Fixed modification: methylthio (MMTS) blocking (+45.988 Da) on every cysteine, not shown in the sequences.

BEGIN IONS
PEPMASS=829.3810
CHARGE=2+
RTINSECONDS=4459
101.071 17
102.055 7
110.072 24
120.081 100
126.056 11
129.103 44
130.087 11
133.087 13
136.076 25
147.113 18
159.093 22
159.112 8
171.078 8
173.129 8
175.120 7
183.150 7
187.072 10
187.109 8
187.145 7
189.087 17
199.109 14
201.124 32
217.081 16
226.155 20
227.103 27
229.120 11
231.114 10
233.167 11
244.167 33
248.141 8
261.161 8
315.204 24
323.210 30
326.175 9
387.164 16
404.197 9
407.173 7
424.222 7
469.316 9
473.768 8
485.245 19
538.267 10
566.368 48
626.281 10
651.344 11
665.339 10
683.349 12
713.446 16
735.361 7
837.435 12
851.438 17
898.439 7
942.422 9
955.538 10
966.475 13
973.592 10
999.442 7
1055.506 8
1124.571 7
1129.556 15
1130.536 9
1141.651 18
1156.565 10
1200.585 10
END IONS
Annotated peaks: imm. E = 102.055, y(1)-H2O = 129.103, y(1)-NH3 = 130.087, imm. Y = 136.076, y(1) = 147.113, imm. W = 159.093, a(2) = 201.124, b(2) = 229.120, y(3) = 424.222, y(4) = 538.267, y(5) = 651.344, y(6) = 837.435, y(7) = 966.475, y(8) = 1129.556, y(9) = 1200.585
Suggested sequence: DLNDAYEWLNNYK [0.99]
Mods: none
Formula: C75H104N18O25
Matched intensity: 25%
Bond coverage: 9 of 12
From protein: Serine/threonine-protein kinase TOR1 (TOR1, P35169)
Protein's organism: Saccharomyces cerevisiae
Precursor neutral mass: 1656.747 Da
Order not fixed by the main ion series: D1-L2, N3-D4, N11-Y12

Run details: Source species: Saccharomyces cerevisiae. Sample conditions: material: mitochondria; method: Orbitrap Exploris 480, DDA positive mode. For digestion, trypsin was used.